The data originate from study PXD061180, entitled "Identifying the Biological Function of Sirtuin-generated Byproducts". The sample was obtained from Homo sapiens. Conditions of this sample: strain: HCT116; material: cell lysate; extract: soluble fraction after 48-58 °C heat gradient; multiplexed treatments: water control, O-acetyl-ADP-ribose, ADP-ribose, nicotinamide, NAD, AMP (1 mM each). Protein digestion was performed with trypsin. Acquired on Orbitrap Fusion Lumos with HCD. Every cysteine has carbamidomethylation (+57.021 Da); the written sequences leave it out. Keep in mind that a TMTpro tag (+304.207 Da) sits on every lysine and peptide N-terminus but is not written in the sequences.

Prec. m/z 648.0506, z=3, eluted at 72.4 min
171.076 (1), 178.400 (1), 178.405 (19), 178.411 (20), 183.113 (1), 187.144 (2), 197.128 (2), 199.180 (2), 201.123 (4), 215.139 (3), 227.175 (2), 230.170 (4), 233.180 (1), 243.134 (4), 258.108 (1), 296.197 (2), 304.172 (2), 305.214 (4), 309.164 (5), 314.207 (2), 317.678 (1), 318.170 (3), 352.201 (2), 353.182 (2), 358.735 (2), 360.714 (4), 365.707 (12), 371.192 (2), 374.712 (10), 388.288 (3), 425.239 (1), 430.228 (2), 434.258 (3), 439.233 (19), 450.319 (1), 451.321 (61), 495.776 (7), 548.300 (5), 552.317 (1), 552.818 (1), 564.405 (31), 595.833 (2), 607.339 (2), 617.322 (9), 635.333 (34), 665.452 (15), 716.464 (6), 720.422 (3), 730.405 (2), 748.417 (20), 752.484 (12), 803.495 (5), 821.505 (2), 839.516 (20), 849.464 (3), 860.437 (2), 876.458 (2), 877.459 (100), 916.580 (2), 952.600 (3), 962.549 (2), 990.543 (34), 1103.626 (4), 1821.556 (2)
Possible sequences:
1. ENSIEILSSTIK [99%]
PTMs: only the fixed ones; Monoisotopic mass: 1941.1280 Da; Intensity explained: 73%; Backbone bonds with an ion: 11 of 11; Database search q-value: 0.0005; Protein's organism: Homo sapiens; Measured neutral mass: 1941.130 Da; Residues whose order the peaks leave open: none
Fragment ions: 183.113 -> int. SI-H2O, 187.144 -> int. TI-CO, 197.128 -> int. TI-H2O, 199.180 -> int. IL-CO, 201.123 -> int. SI, 215.139 -> int. TI, 227.175 -> int. IL, 243.134 -> int. IE, 296.197 -> int. ILS-H2O, 305.214 -> whole tag, 314.207 -> int. ILS, 434.258 -> b1, 451.321 -> y1, 548.300 -> b2, 564.405 -> y2, 607.339 -> a3, 617.322 -> b3-H2O, 635.333 -> b3, 665.452 -> y3, 720.422 -> a4, 730.405 -> b4-H2O, 748.417 -> b4, 752.484 -> y4, 821.505 -> y5-H2O, 839.516 -> y5, 849.464 -> a5, 860.437 -> b5-NH3, 877.459 -> b5, 952.600 -> y6, 962.549 -> a6, 990.543 -> b6, 1103.626 -> b7